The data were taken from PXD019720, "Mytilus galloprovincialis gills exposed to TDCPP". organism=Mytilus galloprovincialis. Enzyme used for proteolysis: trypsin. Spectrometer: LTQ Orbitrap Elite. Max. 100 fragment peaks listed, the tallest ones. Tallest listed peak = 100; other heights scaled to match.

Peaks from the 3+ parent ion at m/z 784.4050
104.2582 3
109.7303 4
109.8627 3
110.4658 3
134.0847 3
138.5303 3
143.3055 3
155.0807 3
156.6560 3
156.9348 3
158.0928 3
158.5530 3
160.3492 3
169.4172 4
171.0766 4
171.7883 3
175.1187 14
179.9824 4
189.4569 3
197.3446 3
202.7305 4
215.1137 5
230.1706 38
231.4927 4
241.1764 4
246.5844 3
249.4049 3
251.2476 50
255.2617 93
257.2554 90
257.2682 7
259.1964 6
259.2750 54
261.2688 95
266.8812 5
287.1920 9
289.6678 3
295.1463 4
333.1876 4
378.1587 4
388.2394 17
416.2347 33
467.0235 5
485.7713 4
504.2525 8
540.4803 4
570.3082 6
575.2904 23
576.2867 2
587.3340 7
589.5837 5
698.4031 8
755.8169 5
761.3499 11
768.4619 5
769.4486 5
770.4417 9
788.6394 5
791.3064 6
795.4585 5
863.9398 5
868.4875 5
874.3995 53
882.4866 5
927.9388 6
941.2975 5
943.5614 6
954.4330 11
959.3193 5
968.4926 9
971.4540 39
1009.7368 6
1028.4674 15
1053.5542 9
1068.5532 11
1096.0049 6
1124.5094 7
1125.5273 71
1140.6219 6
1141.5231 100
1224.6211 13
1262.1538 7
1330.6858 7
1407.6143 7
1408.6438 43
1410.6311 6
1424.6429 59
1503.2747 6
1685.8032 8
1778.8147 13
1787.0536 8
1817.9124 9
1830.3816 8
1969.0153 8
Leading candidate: [TMT6plex]-GEPGK[TMT6plex]PGEP[Oxidation]GPP[Oxidation]GEAGNTGR
Confidence in the match: possible, 55%
Other candidates: [TMT6plex]-GEPGK[TMT6plex]P[Oxidation]GEPGPP[Oxidation]GEAGNTGR (unlikely, 15%)
Localization is not certain.
Ions assigned (top candidate): y1 at 175.1187, y3 at 333.1876, y5 at 504.2525, y6 at 575.2904, y8 at 761.3499, y9 at 874.3995, y10 at 971.4540, y11 at 1028.4674, y12 at 1141.5231, y15 at 1424.6429, y18++ at 968.4926, b1 at 287.1920, b2 at 416.2347, b4 at 570.3082, y1-NH3 at 158.0928, y2-NH3 at 215.1137, y10-NH3 at 954.4330, y15-NH3 at 1407.6143, a1 at 259.1964, a2 at 388.2394, internal PGK[TMT6plex]PGE at 795.4585, cleaved tag at 230.1706